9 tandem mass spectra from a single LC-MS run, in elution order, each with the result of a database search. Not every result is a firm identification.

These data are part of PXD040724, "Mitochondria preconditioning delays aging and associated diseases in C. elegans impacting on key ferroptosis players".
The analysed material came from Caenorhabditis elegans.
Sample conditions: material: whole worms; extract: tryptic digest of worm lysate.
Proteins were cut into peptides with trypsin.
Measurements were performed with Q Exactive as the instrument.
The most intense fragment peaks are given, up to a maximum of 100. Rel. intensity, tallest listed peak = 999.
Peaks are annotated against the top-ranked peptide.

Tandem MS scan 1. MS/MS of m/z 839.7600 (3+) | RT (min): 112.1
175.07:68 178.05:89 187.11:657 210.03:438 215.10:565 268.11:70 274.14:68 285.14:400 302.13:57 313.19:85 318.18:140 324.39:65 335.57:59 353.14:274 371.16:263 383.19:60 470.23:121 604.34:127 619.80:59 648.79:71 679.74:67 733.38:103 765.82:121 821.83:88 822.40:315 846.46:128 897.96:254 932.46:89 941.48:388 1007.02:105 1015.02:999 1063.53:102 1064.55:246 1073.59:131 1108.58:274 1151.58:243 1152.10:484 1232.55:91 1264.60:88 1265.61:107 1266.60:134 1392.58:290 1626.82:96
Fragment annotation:
- y19++, 1015.02
- a2, 187.11
- b2, 215.10
- y18++, 941.48
- b4-H2O, 371.16
- y17++, 897.96
- y20++, 1064.55
- y22++, 1151.58
- y4, 318.18
- y11, 1073.59
- y9, 846.46
- y7, 604.34
- b5-H2O, 470.23
- y8, 733.38
- y18-H2O++, 932.46
- int(SS), 175.07
- a3, 274.14
- b3, 302.13
Best hit: DVSSVFSIENDHLVQIETGKGGGK selected as M+1
Match confidence: 90%

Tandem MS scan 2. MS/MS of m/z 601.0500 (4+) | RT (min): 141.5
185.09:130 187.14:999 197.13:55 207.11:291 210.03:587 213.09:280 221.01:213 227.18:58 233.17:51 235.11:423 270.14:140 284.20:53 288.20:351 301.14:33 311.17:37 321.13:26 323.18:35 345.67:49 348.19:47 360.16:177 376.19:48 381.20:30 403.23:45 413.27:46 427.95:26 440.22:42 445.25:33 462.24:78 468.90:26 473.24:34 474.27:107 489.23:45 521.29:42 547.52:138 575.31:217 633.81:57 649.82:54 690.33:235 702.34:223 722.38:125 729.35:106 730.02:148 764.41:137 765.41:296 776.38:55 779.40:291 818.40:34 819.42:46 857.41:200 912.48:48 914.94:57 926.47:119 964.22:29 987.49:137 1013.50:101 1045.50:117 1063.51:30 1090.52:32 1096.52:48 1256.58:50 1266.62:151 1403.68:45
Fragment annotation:
- a2, 187.14
- y5, 690.33
- y11++, 702.34
- y13++, 857.41
- int(PDF), 360.16
- y10, 1266.62
- y15++, 987.49
- y17+++, 729.35
- y3, 462.24
- y10++, 633.81
- b2-H2O, 197.13
- a3, 284.20
- y5++, 345.67
- y8, 1096.52
- int(DFL), 376.19
- y11, 1403.68
- int(LPDF), 473.24
Best hit: TLPDFLYFHGIYDKPMWEK selected as M+1
Match confidence: 90%

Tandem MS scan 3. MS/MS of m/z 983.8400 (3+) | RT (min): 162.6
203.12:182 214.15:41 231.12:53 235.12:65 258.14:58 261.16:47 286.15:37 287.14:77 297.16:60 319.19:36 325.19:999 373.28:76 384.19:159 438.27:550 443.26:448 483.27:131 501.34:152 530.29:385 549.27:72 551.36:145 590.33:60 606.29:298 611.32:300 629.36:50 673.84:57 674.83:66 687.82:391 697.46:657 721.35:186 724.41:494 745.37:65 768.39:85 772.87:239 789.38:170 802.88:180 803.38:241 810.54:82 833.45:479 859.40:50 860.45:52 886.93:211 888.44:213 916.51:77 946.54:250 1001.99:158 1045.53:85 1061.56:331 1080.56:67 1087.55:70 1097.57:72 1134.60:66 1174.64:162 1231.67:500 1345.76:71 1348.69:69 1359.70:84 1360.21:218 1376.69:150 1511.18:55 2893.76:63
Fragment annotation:
- y12, 1231.67
- y8, 833.45
- y4, 443.26
- y5, 530.29
- y10, 1061.56
- y9, 946.54
- b12++ 13C, 803.38
- y23++ 13C, 1360.21
- b11++, 721.35
- a2, 203.12
- b12++, 802.88
- y11, 1174.64
- b16++, 1001.99
- b6, 768.39
- y23++, 1359.70
- int(PAQ), 297.16
- y2-NH3, 258.14
- b2, 231.12
- y6, 629.36
Best hit: VMPHFRPWFENYLGIDLGFVSPAQK selected as M+1
Match confidence: 99%

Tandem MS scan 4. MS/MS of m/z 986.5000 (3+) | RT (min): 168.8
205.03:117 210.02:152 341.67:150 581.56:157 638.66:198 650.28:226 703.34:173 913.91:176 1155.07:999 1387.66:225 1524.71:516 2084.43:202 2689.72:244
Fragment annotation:
- y19++, 1155.07
- y12, 1524.71
- y11, 1387.66
Best hit: GIYNTVPTC(+57.02)LVTLHYFVGFSHLMMR selected as M+1
Match confidence: 55%

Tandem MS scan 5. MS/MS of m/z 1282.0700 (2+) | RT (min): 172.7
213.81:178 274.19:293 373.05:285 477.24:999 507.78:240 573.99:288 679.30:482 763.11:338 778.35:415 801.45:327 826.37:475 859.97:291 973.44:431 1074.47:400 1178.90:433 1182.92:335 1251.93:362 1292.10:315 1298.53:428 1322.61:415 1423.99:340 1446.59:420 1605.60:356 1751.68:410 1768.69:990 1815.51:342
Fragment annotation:
- y13, 1768.69
- y10, 1298.53
- y6, 778.35
- y13-NH3, 1751.68
- y2, 274.19
Best hit: VLFGTYIYC(+57.02)FEEFDTQC(+57.02)DVR selected as M+1
Match confidence: 85%

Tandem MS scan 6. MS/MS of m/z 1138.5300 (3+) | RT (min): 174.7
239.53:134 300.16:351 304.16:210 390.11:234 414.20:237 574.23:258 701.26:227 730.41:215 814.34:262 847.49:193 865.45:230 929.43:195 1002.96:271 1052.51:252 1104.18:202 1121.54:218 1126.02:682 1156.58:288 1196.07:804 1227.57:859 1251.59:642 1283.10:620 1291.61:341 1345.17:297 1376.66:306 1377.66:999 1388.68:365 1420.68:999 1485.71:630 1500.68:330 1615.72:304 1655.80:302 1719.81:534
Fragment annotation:
- y23++, 1227.57
- y15, 1485.71
- y24-NH3++, 1283.10
- y17, 1719.81
- b3, 300.16
- y24++, 1291.61
- y26++, 1376.66
- y16-NH3, 1615.72
- y17-CH4SO, 1655.80
- y10, 1156.58
- b8-NH3, 814.34
- b5, 574.23
- y9-NH3, 1052.51
- b4, 414.20
- int(DNC(+57.02)), 390.11
- y7, 865.45
- b7-NH3, 701.26
- y2, 304.16
Best hit: LADNC(+57.02)SGLQGFFVFHSFGGGTGSGFTSLLM(+15.99)ER selected as M+1
Match confidence: 85%

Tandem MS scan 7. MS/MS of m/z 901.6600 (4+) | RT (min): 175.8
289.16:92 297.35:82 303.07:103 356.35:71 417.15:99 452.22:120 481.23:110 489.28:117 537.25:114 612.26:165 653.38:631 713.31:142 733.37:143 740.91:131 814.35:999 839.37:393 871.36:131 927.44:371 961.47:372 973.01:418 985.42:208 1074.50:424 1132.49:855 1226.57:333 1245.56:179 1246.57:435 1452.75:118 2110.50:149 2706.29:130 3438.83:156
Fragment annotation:
- y7, 814.35
- b19++, 1132.49
- b6, 839.37
- y8, 927.44
- y11, 1226.57
- y5, 612.26
- y6, 713.31
- y4, 452.22
- y3, 289.16
Best hit: FVEHYYPGSNLQTFFESC(+57.02)GIADLITTC(+57.02)YGGR selected as M+1
Match confidence: 65%
Alternative assignments: FVEHYYPGSN(+0.98)LQTFFESC(+57.02)GIADLITTC(+57.02)YGGR [15%]; FVEHYYPGSNLQ(+0.98)TFFESC(+57.02)GIADLITTC(+57.02)YGGR [5%]
Deamidation and a 13C precursor both add about 1 Da.

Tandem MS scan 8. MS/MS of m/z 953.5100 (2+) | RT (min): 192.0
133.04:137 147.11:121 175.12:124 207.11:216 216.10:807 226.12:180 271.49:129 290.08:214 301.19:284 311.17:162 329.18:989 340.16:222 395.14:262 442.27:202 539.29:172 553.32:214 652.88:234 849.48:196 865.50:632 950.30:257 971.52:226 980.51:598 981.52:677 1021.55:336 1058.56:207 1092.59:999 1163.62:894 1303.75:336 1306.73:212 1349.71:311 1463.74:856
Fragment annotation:
- y10, 1092.59
- b3, 329.18
- y11, 1163.62
- b2, 216.10
- y9, 1021.55
- y12, 1349.71
- a3, 301.19
- b4, 442.27
- b5-NH3, 539.29
- b3-H2O, 311.17
- y1, 147.11
Best hit: NTLLNWAADFATLEVVK selected as M+1
Match confidence: 99%

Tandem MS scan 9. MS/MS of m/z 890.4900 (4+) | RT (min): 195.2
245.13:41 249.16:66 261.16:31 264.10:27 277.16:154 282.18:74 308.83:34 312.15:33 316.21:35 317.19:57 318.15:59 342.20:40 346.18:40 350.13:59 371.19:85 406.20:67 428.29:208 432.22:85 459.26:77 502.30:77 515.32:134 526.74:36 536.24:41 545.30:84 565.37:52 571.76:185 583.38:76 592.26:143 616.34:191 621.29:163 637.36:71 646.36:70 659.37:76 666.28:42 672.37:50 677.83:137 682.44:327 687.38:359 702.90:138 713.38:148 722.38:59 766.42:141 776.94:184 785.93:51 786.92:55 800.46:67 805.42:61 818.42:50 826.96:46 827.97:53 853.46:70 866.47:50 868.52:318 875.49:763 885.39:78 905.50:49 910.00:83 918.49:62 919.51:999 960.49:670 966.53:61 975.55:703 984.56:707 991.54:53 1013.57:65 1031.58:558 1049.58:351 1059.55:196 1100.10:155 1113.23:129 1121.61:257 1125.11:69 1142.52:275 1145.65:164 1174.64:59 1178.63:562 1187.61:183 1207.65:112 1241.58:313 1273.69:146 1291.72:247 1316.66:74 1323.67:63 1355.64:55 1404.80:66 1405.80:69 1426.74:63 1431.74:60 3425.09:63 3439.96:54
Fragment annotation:
- y16++, 875.49
- y9, 984.56
- y18++, 975.55
- y11, 1178.63
- b9, 1031.58
- b6, 682.44
- b8, 868.52
- y10, 1121.61
- y12, 1291.72
- y4, 428.29
- int(YL), 277.16
- b11, 1273.69
- y13++, 702.90
- y5, 515.32
- y22++, 1207.65
- y17-H2O++, 910.00
- int(PTFL), 459.26
- b5, 583.38
- int(PLA), 282.18
- b11++, 637.36
- y6, 646.36
- y13 13C, 1405.80
- b20-H2O++, 1125.11
- int(EYL), 406.20
- y5-H2O++, 249.16
- y13, 1404.80
- b9-H2O, 1013.57
- y9-H2O, 966.53
- y22+++, 805.42
- b13-H2O++, 722.38
- int(GEY), 350.13
- b5-H2O, 565.37
- b12-NH3++, 672.37
- y16-H2O++, 866.47
- y15++, 826.96
- b3, 342.20
- int(PTF), 346.18
- int(FI), 261.16
Best hit: LLDKLVGEYLESTFISPTFLIGHPQIMSPLAK selected as M+1
Match confidence: 99%